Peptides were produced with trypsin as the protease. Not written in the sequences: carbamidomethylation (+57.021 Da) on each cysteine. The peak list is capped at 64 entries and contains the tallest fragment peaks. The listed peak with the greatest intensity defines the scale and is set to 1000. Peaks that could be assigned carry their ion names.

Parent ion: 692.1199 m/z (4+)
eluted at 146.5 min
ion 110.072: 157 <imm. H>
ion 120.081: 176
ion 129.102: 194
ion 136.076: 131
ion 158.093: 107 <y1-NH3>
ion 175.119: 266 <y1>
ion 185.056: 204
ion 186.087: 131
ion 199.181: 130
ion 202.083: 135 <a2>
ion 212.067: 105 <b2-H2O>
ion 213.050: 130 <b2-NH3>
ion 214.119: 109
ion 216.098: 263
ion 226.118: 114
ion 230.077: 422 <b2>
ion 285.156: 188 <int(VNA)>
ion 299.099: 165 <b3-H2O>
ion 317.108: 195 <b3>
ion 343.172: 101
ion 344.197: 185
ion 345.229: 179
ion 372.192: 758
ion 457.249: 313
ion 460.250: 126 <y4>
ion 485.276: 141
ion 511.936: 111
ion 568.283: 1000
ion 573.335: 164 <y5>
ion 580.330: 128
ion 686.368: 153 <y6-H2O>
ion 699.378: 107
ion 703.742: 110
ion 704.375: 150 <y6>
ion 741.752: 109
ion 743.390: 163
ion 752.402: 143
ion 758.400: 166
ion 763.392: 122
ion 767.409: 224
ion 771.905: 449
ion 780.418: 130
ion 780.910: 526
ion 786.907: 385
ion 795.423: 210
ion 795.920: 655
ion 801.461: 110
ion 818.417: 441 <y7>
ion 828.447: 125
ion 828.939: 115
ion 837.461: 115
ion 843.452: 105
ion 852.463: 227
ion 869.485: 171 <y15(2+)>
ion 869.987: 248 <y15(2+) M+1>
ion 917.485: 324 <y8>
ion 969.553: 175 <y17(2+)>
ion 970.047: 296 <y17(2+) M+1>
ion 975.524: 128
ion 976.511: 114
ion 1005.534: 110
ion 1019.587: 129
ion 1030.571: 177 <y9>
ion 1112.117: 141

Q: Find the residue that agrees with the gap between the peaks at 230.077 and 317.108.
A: Observed difference: 87.031. Matching residue: serine (S). Residue mass: 87.032.

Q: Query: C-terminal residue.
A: Arginine (R)

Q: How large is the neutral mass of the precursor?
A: It comes to 2764.450 Da, via (m/z − 1.00728) × 4.

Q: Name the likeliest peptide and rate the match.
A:
* DNSQVNAVTVHTLLDKLVNMLDAVR (confidence 99%)

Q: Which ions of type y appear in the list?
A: y1, y4, y5, y6, y7, y8, y9, y15 and y17.

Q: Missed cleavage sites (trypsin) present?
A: Yes: after K16 (1 in all).

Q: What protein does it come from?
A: Caveolae-associated protein 2 (Cavin2, Q63918), residues 49 to 73.